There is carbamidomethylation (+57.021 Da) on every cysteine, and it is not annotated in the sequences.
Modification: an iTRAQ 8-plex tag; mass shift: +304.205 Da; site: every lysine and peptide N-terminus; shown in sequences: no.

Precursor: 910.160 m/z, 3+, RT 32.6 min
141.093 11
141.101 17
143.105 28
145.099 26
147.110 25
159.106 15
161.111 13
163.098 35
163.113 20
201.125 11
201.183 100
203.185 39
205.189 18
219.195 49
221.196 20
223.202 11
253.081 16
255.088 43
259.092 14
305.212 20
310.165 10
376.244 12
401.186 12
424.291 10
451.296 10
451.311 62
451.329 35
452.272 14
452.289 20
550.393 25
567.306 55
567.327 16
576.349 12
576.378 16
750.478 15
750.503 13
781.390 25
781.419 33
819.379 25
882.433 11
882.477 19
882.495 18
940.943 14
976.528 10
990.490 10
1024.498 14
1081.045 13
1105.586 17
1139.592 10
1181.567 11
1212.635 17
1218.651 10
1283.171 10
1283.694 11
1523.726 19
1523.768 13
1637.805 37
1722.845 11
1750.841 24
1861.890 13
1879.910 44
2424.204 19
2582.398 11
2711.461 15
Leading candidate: FDVDERDNVENIEVSIVK
Certainty: 0.99
Other candidates: nothing close
Mods: only the fixed ones; Calculated monoisotopic mass: 2727.4540 Da; Intensity explained: 31%; Backbone bonds with an ion: 11 of 17; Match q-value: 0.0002; Measured neutral mass: 2727.458 Da; Order not shown by the fragments: V3-D4, E5-D7, N8-E10, S15-I16
Ion assignments: 305.212 [whole tag], 424.291 [a1], 451.311 [y1], 452.289 [b1], 550.393 [y2], 567.306 [b2], 750.503 [y4], 781.390 [b4], 819.379 [b11^2], 1024.498 [b15-H2O^2], 1081.045 [b16-H2O^2], 1139.592 [b17^2], 1181.567 [b7], 1523.726 [b10], 1722.845 [a12], 1750.841 [b12], 1861.890 [b13-H2O], 1879.910 [b13]

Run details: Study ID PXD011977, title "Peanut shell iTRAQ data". In terms of species, the sample is from Arachis hypogaea. Experimental condition: run type: fraction series; material: shell; extract: high-pH reversed-phase peptide fraction; itraq channels: mixed treatment conditions. The protease here was trypsin. Analysis was carried out on TripleTOF 5600.